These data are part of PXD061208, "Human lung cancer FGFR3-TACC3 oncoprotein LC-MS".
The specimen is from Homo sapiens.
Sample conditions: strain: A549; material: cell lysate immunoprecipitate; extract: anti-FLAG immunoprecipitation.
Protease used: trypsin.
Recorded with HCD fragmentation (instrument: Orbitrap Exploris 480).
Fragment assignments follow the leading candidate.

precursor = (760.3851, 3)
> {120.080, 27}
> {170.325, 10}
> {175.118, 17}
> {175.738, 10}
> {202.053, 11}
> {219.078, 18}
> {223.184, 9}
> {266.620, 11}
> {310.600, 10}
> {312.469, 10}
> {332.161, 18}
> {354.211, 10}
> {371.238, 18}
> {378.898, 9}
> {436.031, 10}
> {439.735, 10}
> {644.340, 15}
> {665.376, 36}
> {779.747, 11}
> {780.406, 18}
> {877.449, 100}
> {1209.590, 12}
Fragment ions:
175.118,y(1)+
371.238,y(3)+
665.376,y(5)+
780.406,y(6)+
877.449,y(7)+
219.078,b(2)+
332.161,b(3)+
644.340,b(6)+
354.211,y(3)-NH3+
120.080,F immonium
Proposed peptides:
1) AM(ox)LAQLLAELNSMPDFFPVR, 90%
Mods: oxidation on M2 | Explained intensity: 69% | Backbone bonds with an ion: 8 of 19 | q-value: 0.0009 | Source protein: Cell division cycle-associated 7-like protein (CDCA7L, Q96GN5) | Protein positions: 226-245 | Order not shown by the fragments: A1-M2, A4-L6, L7-M13, P18-V19